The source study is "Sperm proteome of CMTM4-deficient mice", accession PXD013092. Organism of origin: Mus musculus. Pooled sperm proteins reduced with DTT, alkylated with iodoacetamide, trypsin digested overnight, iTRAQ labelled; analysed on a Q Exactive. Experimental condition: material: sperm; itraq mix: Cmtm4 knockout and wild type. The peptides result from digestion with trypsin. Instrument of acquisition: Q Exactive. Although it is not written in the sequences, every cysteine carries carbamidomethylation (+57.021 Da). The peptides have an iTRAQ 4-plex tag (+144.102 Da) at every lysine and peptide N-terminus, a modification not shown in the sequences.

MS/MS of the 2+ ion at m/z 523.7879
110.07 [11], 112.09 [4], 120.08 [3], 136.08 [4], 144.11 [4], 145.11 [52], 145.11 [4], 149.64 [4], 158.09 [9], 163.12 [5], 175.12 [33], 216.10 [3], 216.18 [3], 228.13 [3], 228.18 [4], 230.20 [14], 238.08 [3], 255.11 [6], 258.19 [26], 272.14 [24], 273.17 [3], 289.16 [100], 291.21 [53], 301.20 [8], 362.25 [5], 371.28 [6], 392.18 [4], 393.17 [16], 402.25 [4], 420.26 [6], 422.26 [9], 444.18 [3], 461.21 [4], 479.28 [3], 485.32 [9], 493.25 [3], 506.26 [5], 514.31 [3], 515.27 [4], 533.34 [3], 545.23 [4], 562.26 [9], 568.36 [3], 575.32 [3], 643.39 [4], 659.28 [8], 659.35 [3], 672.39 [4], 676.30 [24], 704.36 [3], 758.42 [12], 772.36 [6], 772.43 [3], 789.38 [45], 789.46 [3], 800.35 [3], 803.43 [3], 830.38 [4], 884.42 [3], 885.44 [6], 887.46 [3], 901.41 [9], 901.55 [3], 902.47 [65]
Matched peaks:
y(1) +R	175.12
y(2) +N	289.16
y(4) +GD	461.21
y(5) +T	562.26
y(6) +N	676.30
y(7) +L	789.38
b(1) +L	258.19
b(2) +L	371.28
b(3) +N	485.32
b(5) +TG	643.39
b(6) +D	758.42
y(1)-NH3	158.09
y(2)-NH3	272.14
y(4)-NH3	444.18
y(5)-NH3	545.23
y(6)-NH3	659.28
y(7)-NH3	772.36
b(4)-H2O	568.36
a(1)	230.20
p-NH3^2	515.27
int(NT)	216.10
int(LN)	228.13
immonium R-NH3	112.09
tag ion	145.11
Call: LLNTGDNR
Certainty: 99%
Elemental formula: C40[13C]3H75N14[15N]O15
Mass error: -2.4 ppm
Explained intensity: 58%
Bond coverage: 7 of 7
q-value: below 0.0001